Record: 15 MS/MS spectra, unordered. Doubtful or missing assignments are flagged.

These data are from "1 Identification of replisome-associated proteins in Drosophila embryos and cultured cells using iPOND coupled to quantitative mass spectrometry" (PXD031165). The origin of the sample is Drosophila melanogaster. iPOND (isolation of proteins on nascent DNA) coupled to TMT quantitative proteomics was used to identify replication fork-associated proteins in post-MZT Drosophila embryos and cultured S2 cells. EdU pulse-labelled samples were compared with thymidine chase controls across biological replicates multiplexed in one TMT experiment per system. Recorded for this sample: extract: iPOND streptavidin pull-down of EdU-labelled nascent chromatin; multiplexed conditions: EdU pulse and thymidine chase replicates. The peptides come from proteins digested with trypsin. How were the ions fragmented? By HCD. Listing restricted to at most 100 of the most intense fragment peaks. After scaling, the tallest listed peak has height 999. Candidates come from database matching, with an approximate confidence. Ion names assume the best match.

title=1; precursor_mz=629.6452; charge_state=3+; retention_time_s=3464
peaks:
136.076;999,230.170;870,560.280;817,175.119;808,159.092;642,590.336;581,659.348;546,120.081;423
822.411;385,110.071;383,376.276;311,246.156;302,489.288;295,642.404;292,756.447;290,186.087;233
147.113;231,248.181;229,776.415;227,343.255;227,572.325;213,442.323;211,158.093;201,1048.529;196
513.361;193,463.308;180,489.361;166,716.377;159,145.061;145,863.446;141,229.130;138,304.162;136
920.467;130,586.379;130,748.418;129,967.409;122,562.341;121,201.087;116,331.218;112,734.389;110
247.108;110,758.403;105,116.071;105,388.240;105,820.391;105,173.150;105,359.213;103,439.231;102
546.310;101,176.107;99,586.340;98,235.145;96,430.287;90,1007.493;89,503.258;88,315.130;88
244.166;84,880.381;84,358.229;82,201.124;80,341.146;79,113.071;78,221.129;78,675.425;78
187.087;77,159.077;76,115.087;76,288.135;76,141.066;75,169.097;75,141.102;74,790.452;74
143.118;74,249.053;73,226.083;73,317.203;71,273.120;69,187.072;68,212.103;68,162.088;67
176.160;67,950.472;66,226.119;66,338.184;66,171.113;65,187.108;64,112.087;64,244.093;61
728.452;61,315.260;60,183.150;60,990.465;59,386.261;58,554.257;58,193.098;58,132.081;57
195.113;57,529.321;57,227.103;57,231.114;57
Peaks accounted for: imm R-NH3 = 112.087, imm Y = 136.076, y1-NH3 = 158.093, y1 = 175.119, intact tag = 230.170, int. AEN = 315.130, a1 = 315.260, b1 = 343.255, y3 = 439.231, b2 = 442.323, b3 = 513.361, y4 = 554.257, b4 = 642.404, a5 = 728.452, b5 = 756.447, y7-CH4SO = 880.381, y8-CH4SO = 967.409
Suggested sequence: [+229.1629]-LVAENVSNEM[+15.9949]DYTR as its M+1 isotope (0.99)

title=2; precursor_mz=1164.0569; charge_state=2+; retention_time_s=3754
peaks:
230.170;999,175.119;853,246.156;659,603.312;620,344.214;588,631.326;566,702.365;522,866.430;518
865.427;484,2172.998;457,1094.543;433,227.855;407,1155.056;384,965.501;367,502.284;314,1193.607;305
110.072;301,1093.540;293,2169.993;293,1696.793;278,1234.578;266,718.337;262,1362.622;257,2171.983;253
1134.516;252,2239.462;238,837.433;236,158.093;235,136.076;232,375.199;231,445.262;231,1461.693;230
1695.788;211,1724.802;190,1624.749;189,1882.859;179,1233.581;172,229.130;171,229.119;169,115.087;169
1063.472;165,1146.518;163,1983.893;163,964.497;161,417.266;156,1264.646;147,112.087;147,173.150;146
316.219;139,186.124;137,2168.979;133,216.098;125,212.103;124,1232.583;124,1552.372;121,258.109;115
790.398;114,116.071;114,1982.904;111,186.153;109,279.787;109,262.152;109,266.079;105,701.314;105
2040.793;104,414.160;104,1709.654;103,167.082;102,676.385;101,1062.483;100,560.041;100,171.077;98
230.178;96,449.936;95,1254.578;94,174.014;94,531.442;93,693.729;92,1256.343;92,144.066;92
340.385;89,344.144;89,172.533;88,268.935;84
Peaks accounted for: imm R-NH3 = 112.087, imm Y = 136.076, y1-NH3 = 158.093, y1 = 175.119, int. VE = 229.119, y2-NH3 = 229.130, intact tag = 230.170, y2 = 246.156, int. GEA = 258.109, a1 = 316.219, int. EDV = 344.144, b1 = 344.214, y3 = 375.199, a2 = 417.266, b2 = 445.262, b3 = 502.284, y5 = 603.312, b4 = 631.326, y6-NH3 = 701.314, b5 = 702.365, y6 = 718.337, a6 = 837.433, b6 = 865.427, b6 13C = 866.430, b7 = 964.497, b7 13C = 965.501, b8 = 1093.540, b8 13C = 1094.543, y12 = 1362.622, y13 = 1461.693, y14 = 1624.749, y15 = 1695.788, y15 13C = 1696.793, y18 = 1982.904, y18 13C = 1983.893
Suggested sequence: [+229.1629]-NTGEAYVEVASQ[+0.9840]EDVEEAR as its M+1 isotope (0.50); else [+229.1629]-NTGEAYVEVASQEDVEEAR as its M+2 isotope (0.35)

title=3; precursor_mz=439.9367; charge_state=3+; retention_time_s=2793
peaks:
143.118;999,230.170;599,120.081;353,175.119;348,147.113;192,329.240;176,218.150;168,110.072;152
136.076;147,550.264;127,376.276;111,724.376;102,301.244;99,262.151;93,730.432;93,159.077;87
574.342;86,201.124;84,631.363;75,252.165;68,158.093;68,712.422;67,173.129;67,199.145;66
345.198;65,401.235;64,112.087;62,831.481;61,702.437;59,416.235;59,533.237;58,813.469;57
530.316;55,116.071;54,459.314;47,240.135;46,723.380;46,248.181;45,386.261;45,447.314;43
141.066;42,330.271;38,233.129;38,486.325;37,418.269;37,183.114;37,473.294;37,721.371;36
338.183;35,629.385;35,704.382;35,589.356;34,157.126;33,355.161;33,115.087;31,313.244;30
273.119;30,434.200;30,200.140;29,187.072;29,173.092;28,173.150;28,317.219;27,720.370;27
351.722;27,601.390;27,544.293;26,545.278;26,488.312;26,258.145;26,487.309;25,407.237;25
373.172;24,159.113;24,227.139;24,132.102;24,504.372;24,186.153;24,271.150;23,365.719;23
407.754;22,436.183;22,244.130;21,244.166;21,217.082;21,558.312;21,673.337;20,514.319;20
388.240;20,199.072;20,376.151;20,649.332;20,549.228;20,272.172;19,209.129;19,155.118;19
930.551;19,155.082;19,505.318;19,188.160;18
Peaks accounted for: -
Suggested sequence: no reliable match

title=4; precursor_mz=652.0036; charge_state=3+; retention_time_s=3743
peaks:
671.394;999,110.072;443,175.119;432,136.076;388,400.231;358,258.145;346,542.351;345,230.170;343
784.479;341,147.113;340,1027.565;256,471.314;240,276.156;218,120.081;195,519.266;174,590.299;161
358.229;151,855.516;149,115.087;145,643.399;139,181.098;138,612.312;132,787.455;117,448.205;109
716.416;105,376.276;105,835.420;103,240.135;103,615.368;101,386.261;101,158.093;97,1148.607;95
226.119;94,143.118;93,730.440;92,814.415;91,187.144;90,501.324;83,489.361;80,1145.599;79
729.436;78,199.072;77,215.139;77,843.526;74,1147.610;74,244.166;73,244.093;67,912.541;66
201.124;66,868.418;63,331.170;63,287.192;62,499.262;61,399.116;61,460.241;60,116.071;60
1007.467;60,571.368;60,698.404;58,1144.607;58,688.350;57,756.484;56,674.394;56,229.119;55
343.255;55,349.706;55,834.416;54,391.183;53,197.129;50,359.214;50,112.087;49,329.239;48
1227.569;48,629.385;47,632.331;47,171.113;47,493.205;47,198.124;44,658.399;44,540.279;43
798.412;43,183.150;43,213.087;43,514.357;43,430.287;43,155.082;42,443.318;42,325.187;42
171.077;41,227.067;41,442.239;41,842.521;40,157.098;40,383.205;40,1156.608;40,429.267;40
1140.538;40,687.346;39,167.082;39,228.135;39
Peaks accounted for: imm R-NH3 = 112.087, imm Y = 136.076, y1-NH3 = 158.093, y1 = 175.119, intact tag = 230.170, b1 = 329.239, y3-NH3 = 383.205, y3 = 400.231, b2 = 430.287, b3 = 501.324, y5 = 612.312, b4 = 615.368, b5-H2O = 698.404, b5 = 716.416, b6 = 787.455
Suggested sequence: [+229.1629]-VTANTAIYYDPDPQR as its M+1 isotope (0.99)

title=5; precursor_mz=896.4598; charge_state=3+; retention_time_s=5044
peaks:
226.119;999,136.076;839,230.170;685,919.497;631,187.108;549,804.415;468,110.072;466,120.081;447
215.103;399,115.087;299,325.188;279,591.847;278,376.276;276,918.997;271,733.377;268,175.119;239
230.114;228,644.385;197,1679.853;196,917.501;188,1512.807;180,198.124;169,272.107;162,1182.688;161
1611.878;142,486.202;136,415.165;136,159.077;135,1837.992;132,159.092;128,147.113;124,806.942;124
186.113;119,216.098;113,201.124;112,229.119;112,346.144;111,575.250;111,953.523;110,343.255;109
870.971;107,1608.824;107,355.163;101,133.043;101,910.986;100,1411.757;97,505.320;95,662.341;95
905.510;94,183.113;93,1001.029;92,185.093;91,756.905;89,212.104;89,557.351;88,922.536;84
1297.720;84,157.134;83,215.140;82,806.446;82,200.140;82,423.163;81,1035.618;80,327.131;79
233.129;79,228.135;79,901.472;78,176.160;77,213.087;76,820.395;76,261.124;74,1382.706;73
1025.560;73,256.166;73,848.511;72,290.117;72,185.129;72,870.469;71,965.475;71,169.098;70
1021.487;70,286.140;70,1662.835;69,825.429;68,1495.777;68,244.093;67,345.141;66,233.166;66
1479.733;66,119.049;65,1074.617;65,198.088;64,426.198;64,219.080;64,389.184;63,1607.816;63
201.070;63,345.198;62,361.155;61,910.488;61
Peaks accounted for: imm F = 120.081, imm Y = 136.076, a2 = 187.108, int. SAA-H2O = 212.104, b2 = 215.103, int. SAA = 230.114, intact tag = 230.170, int. AAL = 256.166, int. MSA-H2O = 272.107, int. MSA = 290.117, int. PQV = 325.188, b3 = 346.144, int. MSAA = 361.155, y1 = 376.276, int. YPQ = 389.184, b4-H2O = 415.165, b5-H2O = 486.202, y2 = 505.320, b6 = 575.250, y7 2+ = 591.847, y10 2+ = 756.905, y11 2+ = 806.446, y11 2+ 13C = 806.942, y12 2+ = 870.469, y12 2+ 13C = 870.971, y5-NH3 = 905.510, y13-NH3 2+ = 910.488, y13-NH3 2+ 13C = 910.986, y13 2+ = 918.997, y5 = 922.536, y6 = 1035.618, y7 = 1182.688, y8 = 1297.720, y9 = 1411.757, y10-NH3 = 1495.777, y10 = 1512.807, y11 = 1611.878
Suggested sequence: DVMSAALYPQVTNDFLNFREK[+229.1629] (0.99)

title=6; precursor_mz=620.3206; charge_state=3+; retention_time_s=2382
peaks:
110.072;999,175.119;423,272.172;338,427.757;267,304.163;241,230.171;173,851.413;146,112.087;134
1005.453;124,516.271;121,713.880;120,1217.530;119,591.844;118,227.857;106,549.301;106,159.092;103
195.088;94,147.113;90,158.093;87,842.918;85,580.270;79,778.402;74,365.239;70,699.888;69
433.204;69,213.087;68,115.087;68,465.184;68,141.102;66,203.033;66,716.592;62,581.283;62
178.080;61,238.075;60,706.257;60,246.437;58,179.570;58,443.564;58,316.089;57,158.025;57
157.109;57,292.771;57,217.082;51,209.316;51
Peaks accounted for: imm R-NH3 = 112.087, y1-H2O = 157.109, y1-NH3 = 158.093, y1 = 175.119, intact tag = 230.171, y2 = 304.163, b6 2+ = 427.757, y3 = 433.204, b8 2+ = 549.301, b11 2+ = 713.880, b12 2+ = 778.402, b13 2+ = 842.918, y8 = 1005.453, y10 = 1217.530
Suggested sequence: AGRK[+229.1629]PDENLSEEER (0.85)

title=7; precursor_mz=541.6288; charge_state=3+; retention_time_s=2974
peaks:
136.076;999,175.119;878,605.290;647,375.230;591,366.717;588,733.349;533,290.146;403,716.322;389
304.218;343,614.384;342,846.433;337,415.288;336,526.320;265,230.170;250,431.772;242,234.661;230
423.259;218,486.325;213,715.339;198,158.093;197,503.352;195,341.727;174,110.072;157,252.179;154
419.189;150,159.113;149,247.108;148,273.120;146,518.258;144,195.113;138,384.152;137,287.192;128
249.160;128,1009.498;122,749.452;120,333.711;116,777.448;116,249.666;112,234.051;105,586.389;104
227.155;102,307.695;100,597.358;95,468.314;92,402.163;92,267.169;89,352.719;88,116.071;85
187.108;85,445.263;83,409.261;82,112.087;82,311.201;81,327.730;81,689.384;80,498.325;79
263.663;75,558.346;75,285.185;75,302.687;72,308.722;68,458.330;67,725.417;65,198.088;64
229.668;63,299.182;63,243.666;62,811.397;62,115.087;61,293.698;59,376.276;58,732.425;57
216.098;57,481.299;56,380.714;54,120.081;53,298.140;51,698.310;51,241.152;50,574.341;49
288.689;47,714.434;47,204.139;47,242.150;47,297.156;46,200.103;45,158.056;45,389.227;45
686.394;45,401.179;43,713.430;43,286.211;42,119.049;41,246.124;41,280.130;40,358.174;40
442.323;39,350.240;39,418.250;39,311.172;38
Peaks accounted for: imm R-NH3 = 112.087, imm Y = 136.076, y1-NH3 = 158.093, int. SV-CO = 159.113, y1 = 175.119, int. SV = 187.108, int. QS-H2O = 198.088, int. AQ = 200.103, int. QS = 216.098, intact tag = 230.170, b3-H2O 2+ = 234.661, int. LQ = 242.150, b3 2+ = 243.666, y2-NH3 = 273.120, y2 = 290.146, b4-NH3 2+ = 299.182, b4 2+ = 307.695, y6-H2O 2+ = 358.174, b5-NH3 2+ = 380.714, b5 2+ = 389.227, y3-H2O = 401.179, y3-NH3 = 402.163, b2 = 415.288, y3 = 419.189, a3 = 458.330, b3-H2O = 468.314, b3 = 486.325, y4 = 518.258, a4 = 586.389, b4-NH3 = 597.358, y5 = 605.290, b4 = 614.384, y6-H2O = 715.339, y6-NH3 = 716.322, y6 = 733.349, a5 = 749.452, b5 = 777.448, y7 = 846.433, y8 = 1009.498
Suggested sequence: GK[+229.1629]AQYLQSVEDR (0.99)

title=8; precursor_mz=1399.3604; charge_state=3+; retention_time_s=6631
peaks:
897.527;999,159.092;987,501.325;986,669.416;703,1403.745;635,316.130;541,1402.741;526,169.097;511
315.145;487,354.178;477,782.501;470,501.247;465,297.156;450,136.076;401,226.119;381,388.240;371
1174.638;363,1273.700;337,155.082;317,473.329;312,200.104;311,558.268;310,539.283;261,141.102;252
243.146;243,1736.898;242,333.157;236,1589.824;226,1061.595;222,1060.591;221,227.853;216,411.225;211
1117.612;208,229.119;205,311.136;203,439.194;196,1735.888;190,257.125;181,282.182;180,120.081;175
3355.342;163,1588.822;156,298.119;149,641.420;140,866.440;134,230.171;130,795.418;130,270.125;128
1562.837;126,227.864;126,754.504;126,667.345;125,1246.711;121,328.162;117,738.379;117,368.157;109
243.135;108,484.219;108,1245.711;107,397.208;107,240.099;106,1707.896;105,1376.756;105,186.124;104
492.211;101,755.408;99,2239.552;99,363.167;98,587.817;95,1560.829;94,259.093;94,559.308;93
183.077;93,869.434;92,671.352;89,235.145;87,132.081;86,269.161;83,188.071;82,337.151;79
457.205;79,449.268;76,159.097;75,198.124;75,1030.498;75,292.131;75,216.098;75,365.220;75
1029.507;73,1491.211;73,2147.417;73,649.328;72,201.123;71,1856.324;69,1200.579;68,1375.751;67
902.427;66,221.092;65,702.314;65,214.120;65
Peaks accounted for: imm F = 120.081, imm Y = 136.076, int. PA-CO = 141.102, int. GP = 155.082, imm W = 159.092, int. PA = 169.097, int. QA = 200.104, int. ID-CO = 201.123, int. GGV = 214.120, int. SQ = 216.098, int. YG = 221.092, int. GPA = 226.119, int. ID = 229.119, intact tag = 230.171, int. LE = 243.135, int. QQ = 257.125, int. EE = 259.093, int. LPA = 282.182, int. QY = 292.131, int. PAQ = 297.156, y2-H2O = 315.145, y2-NH3 = 316.130, int. QQA = 328.162, y2 = 333.157, int. GPAQ = 354.178, int. AQY = 363.167, b2 = 388.240, int. PAID = 397.208, int. PALE = 411.225, int. EQQA = 457.205, a3 = 473.329, y4-NH3 = 484.219, y4 = 501.247, b3 = 501.325, int. PALEQ = 539.283, y5 = 558.268, a5 = 641.420, int. PALEQQ = 667.345, b5 = 669.416, y6 = 671.352, a6 = 754.504, b6 = 782.501, b7 = 897.527, b8 = 1060.591, b8 13C = 1061.595, b9 = 1117.612, b10 = 1174.638, a11 = 1245.711, a11 13C = 1246.711, b11 = 1273.700, b12 = 1402.741, b12 13C = 1403.745, a13 = 1560.829, b13 = 1588.822, b13 13C = 1589.824, a14 = 1707.896, b14 = 1735.888, b14 13C = 1736.898
Suggested sequence: [+229.1629]-GTLPAIDYGGVEWFPALEQQAQYVEEWSQLGPAQW as its M+3 isotope (0.90)

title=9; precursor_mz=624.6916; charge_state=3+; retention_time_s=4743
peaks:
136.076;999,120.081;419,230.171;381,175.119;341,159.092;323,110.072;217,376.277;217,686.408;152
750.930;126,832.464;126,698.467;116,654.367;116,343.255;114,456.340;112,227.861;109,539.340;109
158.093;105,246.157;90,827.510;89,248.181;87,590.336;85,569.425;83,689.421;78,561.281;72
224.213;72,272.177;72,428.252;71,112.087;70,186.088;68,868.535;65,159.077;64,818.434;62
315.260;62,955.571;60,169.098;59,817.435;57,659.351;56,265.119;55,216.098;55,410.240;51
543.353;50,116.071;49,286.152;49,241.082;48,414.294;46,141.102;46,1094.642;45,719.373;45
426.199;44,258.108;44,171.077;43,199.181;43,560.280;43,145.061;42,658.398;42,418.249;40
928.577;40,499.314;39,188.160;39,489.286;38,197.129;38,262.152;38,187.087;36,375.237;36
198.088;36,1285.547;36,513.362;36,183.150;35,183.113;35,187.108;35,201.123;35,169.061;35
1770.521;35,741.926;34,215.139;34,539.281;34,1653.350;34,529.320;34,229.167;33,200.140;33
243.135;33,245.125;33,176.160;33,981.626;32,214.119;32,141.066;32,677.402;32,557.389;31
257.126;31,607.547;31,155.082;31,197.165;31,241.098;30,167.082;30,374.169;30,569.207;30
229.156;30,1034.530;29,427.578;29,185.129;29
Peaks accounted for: imm Y = 136.076, intact tag = 230.171, a1 = 315.260, b1 = 343.255, y1 = 376.277, b2 = 456.340, y2 = 539.340, b3 = 569.425, y3 = 654.367, b4 = 698.467, y4 = 817.435, y4 13C = 818.434, b5 = 827.510, b6 = 955.571
Suggested sequence: [+229.1629]-LLLEEQVYDYK[+229.1629] as its M+1 isotope (0.99)

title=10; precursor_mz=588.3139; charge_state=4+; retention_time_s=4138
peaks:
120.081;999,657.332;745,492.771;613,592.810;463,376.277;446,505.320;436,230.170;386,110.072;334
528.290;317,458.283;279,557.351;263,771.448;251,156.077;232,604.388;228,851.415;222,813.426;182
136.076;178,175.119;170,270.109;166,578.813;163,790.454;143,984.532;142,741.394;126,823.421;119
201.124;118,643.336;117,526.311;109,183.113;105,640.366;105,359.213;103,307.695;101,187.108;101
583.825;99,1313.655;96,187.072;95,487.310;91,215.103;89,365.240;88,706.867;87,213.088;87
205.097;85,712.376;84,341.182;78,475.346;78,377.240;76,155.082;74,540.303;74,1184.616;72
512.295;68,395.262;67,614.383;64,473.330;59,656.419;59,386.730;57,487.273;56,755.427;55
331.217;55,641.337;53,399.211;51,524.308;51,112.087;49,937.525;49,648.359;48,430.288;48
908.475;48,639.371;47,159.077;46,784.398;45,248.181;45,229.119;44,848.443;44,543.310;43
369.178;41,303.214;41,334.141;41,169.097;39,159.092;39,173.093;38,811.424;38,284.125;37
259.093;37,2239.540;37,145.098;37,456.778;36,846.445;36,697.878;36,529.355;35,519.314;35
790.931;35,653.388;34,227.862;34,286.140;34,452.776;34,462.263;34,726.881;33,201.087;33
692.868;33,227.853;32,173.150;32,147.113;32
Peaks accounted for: imm R-NH3 = 112.087, imm F = 120.081, int. AS = 159.077, int. AE-CO = 173.093, int. DA = 187.072, int. AE = 201.087, int. ID-CO = 201.124, int. FG = 205.097, int. PD = 213.088, int. ID = 229.119, intact tag = 230.170, int. EE = 259.093, int. PDA = 284.125, int. GEV = 286.140, b3 2+ = 307.695, int. FGE = 334.141, y1 = 376.277, b5 2+ = 386.730, y2-H2O = 487.310, b7 2+ = 492.771, y2 = 505.320, b8 2+ = 528.290, b9 2+ = 592.810, y3 = 604.388, b3 = 614.383, b10 2+ = 657.332, b11 2+ = 706.867, b5-NH3 = 755.427, y5 = 790.454, y6 = 937.525, b7 = 984.532, b9 = 1184.616, b10 = 1313.655
Suggested sequence: [+229.1629]-RIDASPDAEEVFGEVEK[+229.1629] as its M+1 isotope (0.99)

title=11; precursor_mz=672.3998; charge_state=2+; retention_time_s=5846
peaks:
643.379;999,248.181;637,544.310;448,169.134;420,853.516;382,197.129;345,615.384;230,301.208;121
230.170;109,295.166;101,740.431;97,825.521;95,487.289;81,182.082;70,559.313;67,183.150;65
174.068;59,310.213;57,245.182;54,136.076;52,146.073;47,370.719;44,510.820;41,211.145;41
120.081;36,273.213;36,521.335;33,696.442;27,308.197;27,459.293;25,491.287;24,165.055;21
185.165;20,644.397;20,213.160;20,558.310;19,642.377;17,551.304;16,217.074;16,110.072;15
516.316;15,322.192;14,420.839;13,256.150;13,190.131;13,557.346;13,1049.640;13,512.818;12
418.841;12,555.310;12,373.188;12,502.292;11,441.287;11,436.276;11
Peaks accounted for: imm Y = 136.076, int. VP-CO = 169.134, y1 = 182.082, int. PI-CO = 183.150, int. VL-CO = 185.165, int. VP = 197.129, int. PI = 211.145, int. VL = 213.160, intact tag = 230.170, a1 = 273.213, y2 = 295.166, b1 = 301.208, int. PIP = 308.197, int. VPI = 310.213, a2 = 459.293, b2 = 487.289, y4 = 491.287, a3 = 516.316, b3 = 544.310, a4 = 615.384, b4 = 643.379, b5 = 740.431, a6 = 825.521, b6 = 853.516, b8 = 1049.640
Suggested sequence: [+229.1629]-AWGVPIPVLY (0.99)

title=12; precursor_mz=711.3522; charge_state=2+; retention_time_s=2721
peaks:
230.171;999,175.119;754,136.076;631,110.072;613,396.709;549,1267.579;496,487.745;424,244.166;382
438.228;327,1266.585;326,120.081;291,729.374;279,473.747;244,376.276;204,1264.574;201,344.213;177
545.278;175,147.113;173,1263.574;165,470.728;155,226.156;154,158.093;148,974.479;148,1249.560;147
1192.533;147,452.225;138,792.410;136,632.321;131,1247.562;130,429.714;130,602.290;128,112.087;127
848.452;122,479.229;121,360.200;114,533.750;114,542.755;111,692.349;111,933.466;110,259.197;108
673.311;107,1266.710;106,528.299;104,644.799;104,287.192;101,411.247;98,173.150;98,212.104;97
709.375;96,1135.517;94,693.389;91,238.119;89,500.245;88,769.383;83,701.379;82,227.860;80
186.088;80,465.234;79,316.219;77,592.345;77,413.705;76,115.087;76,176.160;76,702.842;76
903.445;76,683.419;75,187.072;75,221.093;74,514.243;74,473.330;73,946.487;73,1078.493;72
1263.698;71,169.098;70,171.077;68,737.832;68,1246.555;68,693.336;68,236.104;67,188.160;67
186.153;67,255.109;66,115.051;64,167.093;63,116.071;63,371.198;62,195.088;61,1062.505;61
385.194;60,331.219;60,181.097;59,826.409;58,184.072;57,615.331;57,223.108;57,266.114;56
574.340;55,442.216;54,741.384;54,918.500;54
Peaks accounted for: imm R-NH3 = 112.087, imm F = 120.081, y1-NH3 = 158.093, y1 = 175.119, intact tag = 230.171, a1 = 259.197, b1 = 287.192, a2 = 316.219, b2 = 344.213, y3 = 360.200, b4 = 528.299, b5 = 615.331, y6 = 693.336, a6 = 701.379, precursor-NH3 2+ = 702.842, b6 = 729.374, b8 = 933.466, b9 = 1062.505, y10 = 1078.493, y11 = 1135.517
Suggested sequence: [+229.1629]-GGPSSNFGQ[+0.9840]ANR (0.90)

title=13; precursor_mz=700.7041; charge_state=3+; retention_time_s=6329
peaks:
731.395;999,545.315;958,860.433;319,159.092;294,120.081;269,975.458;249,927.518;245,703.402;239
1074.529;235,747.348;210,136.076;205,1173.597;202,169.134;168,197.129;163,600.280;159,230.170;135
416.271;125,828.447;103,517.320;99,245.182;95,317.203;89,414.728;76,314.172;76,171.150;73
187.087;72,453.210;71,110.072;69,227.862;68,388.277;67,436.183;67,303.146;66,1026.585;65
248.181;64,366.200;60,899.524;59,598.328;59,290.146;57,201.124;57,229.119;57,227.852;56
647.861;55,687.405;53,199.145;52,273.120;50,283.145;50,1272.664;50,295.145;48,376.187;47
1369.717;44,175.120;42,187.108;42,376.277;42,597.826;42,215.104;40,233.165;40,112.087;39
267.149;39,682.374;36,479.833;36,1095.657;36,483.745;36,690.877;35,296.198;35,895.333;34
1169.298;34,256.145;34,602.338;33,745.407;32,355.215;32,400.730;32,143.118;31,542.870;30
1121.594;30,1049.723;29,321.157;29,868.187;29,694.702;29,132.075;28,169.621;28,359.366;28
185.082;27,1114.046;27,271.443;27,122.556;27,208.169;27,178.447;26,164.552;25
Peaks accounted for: imm R-NH3 = 112.087, imm F = 120.081, imm Y = 136.076, imm W = 159.092, int. PV-CO = 169.134, int. VV-CO = 171.150, int. VD-CO = 187.108, int. PV = 197.129, int. VV = 199.145, int. VE-CO = 201.124, int. VD = 215.104, int. VE = 229.119, intact tag = 230.170, int. FF-CO = 267.149, y2-NH3 = 273.120, y2 = 290.146, int. FF = 295.145, int. PVV = 296.198, int. VVD = 314.172, b1 = 317.203, int. DLF = 376.187, a2 = 388.277, b2 = 416.271, y3-NH3 = 436.183, y3 = 453.210, a3 = 517.320, b3 = 545.315, y4 = 600.280, precursor-H2O 3+ = 694.702, a4 = 703.402, b4 = 731.395, y5 = 747.348, b5 = 828.447, y6 = 860.433, a6 = 899.524, b6 = 927.518, y7 = 975.458, b7 = 1026.585, y8 = 1074.529, y9 = 1173.597, y10 = 1272.664, y11 = 1369.717
Suggested sequence: [+229.1629]-SVEWPVVVDLFFYRD (0.99)

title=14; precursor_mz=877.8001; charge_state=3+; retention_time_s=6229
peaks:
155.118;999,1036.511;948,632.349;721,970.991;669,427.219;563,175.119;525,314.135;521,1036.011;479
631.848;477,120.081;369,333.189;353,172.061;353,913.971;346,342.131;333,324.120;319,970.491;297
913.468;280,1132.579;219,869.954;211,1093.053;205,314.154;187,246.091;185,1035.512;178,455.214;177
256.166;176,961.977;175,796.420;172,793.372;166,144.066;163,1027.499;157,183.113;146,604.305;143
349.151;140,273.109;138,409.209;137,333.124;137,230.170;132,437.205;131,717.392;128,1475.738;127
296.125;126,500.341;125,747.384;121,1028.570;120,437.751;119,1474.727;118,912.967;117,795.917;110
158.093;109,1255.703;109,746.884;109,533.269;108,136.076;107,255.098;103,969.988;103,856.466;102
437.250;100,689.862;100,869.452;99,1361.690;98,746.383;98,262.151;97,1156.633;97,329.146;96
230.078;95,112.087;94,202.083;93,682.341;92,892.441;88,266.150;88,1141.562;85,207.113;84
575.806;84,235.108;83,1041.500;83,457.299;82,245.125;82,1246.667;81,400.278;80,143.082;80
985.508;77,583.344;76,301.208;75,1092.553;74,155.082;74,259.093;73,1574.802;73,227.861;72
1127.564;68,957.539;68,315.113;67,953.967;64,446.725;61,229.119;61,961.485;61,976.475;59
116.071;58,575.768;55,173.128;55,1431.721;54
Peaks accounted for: imm R-NH3 = 112.087, y1-NH3 = 158.093, y1 = 175.119, intact tag = 230.170, b1 = 301.208, b2 = 400.278, b3 = 457.299, b6 = 793.372, b7 = 892.441, y8 = 957.539, y9 = 1028.570, y10 = 1156.633, y11 = 1255.703
Suggested sequence: [+229.1629]-AVGC[+47.9847]GQVEELIVQAENELILAR (0.40)

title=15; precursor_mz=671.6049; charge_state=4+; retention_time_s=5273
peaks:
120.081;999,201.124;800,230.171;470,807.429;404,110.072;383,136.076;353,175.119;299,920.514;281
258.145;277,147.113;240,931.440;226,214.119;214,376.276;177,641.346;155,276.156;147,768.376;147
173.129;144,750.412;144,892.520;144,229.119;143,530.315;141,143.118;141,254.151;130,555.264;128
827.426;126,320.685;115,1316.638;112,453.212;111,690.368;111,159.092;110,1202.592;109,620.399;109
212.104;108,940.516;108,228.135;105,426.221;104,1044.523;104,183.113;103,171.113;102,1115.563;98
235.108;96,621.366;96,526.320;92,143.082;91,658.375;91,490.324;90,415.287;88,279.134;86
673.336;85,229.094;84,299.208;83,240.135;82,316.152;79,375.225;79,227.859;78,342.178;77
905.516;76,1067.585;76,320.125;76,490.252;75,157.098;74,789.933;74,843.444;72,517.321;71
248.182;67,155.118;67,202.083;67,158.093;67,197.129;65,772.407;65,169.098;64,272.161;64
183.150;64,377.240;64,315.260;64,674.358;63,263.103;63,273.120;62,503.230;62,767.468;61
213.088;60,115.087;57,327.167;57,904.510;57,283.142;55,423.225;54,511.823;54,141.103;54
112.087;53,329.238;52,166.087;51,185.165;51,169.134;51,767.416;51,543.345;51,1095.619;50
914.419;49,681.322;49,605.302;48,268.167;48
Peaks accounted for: imm H = 110.072, imm R-NH3 = 112.087, imm Y = 136.076, a2 = 143.118, y1-NH3 = 158.093, b2 = 171.113, y1 = 175.119, int. GGV = 214.119, int. GLG = 228.135, int. SAL-H2O = 254.151, int. SAL = 272.161, int. NSA = 273.120, y4 = 426.221, b5 = 503.230, y5 = 555.264, b7 = 673.336, y7 = 768.376, b8 = 772.407, b9 = 843.444, y8-NH3 = 914.419, y8 = 931.440, y9 = 1044.523, y10 = 1115.563, y11 = 1202.592, y12 = 1316.638
Suggested sequence: IGQM[+15.9949]GLGVAVLGGVVNSALYNVEGGHR (0.99)